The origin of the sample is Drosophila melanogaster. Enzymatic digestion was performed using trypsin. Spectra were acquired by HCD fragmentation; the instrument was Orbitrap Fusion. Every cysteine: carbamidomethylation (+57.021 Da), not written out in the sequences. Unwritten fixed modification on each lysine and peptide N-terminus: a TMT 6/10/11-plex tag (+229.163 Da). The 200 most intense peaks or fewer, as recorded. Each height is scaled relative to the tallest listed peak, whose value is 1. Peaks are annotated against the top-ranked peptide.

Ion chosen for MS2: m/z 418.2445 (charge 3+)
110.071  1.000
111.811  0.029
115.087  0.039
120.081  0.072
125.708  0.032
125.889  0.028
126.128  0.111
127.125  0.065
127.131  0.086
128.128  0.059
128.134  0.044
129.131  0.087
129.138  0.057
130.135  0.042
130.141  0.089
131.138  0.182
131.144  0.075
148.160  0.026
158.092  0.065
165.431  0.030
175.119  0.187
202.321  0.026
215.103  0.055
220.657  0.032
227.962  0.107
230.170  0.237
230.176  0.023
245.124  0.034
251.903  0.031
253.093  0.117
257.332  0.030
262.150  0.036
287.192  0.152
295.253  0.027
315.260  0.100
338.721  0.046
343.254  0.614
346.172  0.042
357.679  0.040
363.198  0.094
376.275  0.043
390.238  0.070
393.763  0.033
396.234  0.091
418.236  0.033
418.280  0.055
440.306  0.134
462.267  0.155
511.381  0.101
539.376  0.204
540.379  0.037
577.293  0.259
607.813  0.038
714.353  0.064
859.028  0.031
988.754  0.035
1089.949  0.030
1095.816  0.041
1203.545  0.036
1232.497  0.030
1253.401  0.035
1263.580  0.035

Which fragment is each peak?
110.071 Imm-H; 343.254 b1+; 577.293 y5+; 230.170 tag ion; 539.376 b3+; 175.119 y1+; 131.138 reporter ion; 462.267 y4+; 440.306 b2+; 253.093 HD internal; 126.128 reporter ion; 511.381 a3+; 315.260 a1+; 363.198 y3+; 396.234 b5++; 130.141 reporter ion; 129.131 reporter ion; 127.131 reporter ion; 131.144 reporter ion; 127.125 reporter ion; 158.092 y1-NH3+; 714.353 y6+; 128.128 reporter ion; 129.138 reporter ion; 215.103 DV internal; 338.721 b4++; 128.134 reporter ion; 346.172 y3-NH3+; 130.135 reporter ion; 357.679 y6++; 540.379 b3+ M+1; 262.150 y2+; 245.124 y2-NH3+

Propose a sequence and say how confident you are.
IPVHDVTSR, almost certain

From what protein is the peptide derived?
Ras GTPase-activating protein raskol (raskol, Q8T498), residues 385 to 393 (not unique: other genes encoding it, 1).

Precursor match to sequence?
Calculated m/z: 418.2452; error: -1.7 ppm.

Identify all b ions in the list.
b1, b2, b3, b4 and b5.